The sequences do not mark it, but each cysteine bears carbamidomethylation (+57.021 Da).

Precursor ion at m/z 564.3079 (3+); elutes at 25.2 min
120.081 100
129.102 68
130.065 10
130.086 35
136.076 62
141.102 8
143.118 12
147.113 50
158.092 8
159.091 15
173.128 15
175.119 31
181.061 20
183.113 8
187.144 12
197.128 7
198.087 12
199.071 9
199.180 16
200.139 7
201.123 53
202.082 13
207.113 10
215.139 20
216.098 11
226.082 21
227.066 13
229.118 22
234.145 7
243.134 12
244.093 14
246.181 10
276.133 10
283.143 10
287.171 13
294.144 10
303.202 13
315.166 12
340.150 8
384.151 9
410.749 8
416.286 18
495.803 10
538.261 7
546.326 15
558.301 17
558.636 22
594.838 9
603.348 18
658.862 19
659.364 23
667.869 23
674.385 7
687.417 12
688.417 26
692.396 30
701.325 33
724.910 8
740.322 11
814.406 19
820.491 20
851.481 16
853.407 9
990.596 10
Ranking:
1) QDLENTGIKFELGVK: 99%
Mods: none
Monoisotopic mass: 1689.8938 Da
Intensity explained: 61%
Bonds covered: 11 of 14
Residues the ladder does not order: Q1-D2, G7-I8, F10-E11
Fragment annotation: 120.081 imm F, 129.102 y1-18, 130.086 y1-17, 147.113 y1, 201.123 internal-DL-28, 215.139 internal-LE-28, 216.098 a2, 226.082 b2-18, 227.066 b2-17, 229.118 internal-DL, 243.134 internal-LE, 244.093 b2, 246.181 y2, 303.202 y3, 340.150 b3-17, 410.749 y7^2, 416.286 y4, 495.803 y9^2, 546.326 y10^2, 558.301 prec-18^3, 558.636 prec-18^3 iso1, 594.838 y11-17^2, 603.348 y11^2, 658.862 y12-18^2, 659.364 y12-18^2 iso1, 667.869 y12^2, 674.385 y6-18, 692.396 y6, 740.322 b7-18, 820.491 y7, 853.407 b8-18, 990.596 y9

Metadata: Digestion was done with trypsin. These are HCD spectra acquired on Q Exactive.